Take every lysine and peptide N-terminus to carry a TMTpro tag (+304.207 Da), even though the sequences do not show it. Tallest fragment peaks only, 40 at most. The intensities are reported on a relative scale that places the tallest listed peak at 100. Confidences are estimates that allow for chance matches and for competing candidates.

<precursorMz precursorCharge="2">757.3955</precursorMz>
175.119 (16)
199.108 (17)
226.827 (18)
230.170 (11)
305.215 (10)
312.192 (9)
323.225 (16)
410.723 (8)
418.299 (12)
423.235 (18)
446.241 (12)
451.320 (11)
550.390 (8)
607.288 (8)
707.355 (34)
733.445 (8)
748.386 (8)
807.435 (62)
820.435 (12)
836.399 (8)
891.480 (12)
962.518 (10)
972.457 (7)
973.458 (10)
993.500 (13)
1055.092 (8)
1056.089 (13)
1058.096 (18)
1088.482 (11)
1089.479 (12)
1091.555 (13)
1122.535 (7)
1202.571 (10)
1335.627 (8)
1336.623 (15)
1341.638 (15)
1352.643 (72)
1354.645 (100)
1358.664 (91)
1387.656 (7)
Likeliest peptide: SEADIAAEFTR (very strong)
Precursor mass error: +1.3 ppm
Share of listed intensity explained: 28%
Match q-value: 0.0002
Observed mass: 1512.776 Da
What each peak is:
175.119 → y1
423.235 → y3
807.435 → y7
993.500 → y9
1122.535 → y10
707.355 → b4
820.435 → b5
891.480 → b6
962.518 → b7
1091.555 → b8
748.386 → parent-H2O^2+
305.215 → whole tag

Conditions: Digestion enzyme: trypsin. Measured on Orbitrap Fusion Lumos.